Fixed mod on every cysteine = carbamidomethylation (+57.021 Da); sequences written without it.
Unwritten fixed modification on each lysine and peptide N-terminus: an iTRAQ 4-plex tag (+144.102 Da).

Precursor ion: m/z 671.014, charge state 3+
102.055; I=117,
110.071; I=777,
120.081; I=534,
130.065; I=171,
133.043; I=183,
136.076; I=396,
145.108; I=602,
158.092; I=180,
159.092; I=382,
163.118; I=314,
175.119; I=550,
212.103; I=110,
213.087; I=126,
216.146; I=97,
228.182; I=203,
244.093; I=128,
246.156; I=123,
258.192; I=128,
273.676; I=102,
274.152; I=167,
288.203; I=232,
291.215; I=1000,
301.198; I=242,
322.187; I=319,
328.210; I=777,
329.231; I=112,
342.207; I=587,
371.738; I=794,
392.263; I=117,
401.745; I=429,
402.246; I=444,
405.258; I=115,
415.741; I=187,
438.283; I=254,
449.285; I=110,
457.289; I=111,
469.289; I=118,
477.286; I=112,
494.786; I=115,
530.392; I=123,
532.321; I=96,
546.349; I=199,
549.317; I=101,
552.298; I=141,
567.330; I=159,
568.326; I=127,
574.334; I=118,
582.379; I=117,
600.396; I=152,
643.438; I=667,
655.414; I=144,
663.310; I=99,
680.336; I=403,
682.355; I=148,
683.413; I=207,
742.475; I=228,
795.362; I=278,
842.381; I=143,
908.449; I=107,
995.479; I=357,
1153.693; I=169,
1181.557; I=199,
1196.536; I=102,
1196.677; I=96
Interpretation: KEHFWSIDQTEFR
Certainty: fairly confident, 95%
Modified residues: only the fixed ones
Molecular formula: C87[13C]6H135N23[15N]2O25
Monoisotopic mass: 2010.0203 Da
Intensity explained: 40%
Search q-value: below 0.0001
From protein: Myoferlin (Myof, Q69ZN7)
Residues: 1853-1865
Protein's organism: Mus musculus
Observed mass: 2010.020 Da
Residues the ladder does not order: K1-E2, Q9-E11
Interpreted peaks: 102.055 [E immonium], 110.071 [H immonium], 120.081 [F immonium], 145.108 [cleaved tag], 158.092 [y1-NH3], 159.092 [W immonium], 175.119 [y1], 273.676 [b2²⁺], 322.187 [y2], 342.207 [b3²⁺], 415.741 [b4²⁺], 546.349 [b2], 552.298 [b6²⁺], 655.414 [a3], 663.310 [y5-NH3], 680.336 [y5], 683.413 [b3], 795.362 [y6], 908.449 [y7], 995.479 [y8], 1181.557 [y9]

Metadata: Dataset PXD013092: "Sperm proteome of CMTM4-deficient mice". The sample derives from Mus musculus. Proteolysis was carried out with trypsin. Instrument for these spectra: Q Exactive.